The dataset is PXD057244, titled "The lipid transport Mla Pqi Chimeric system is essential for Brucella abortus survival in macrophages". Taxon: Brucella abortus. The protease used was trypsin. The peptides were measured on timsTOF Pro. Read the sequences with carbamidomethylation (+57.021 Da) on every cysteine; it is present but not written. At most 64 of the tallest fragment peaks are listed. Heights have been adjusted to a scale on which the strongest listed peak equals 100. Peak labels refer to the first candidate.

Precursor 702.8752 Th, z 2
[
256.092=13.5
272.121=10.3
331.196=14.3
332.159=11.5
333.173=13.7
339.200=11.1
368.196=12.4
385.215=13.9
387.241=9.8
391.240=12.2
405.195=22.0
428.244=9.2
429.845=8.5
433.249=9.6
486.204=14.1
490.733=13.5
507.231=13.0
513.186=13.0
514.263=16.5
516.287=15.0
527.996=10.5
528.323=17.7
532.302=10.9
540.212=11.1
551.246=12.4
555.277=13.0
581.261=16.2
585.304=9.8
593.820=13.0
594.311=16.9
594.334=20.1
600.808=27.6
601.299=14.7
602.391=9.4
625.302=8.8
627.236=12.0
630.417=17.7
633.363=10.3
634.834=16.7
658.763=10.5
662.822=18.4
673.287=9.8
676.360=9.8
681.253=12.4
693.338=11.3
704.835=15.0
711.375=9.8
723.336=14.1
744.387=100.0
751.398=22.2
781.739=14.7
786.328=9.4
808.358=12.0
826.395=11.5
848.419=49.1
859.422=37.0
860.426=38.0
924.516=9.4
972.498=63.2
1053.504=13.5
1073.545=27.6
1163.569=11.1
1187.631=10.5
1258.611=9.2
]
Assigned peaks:
* 532.302 = y5
* 744.387 = y7 +PD
* 859.422 = y8 +D
* 972.498 = y9 +I
* 1073.545 = y10 +T
* 593.820 = y11(2+) +L
* 433.249 = b4
* 1258.611 = b12
* 585.304 = y11-NH3(2+)
* 528.323 = b5-H2O
* 860.426 = y8 isotope
Suggested sequence: FALTIDPDNSALK (0.99)
Elemental formula: C63H101N15O21 | Matched intensity: 31% | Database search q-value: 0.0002 | Protein's organism: Brucella abortus | Neutral mass: 1403.736 Da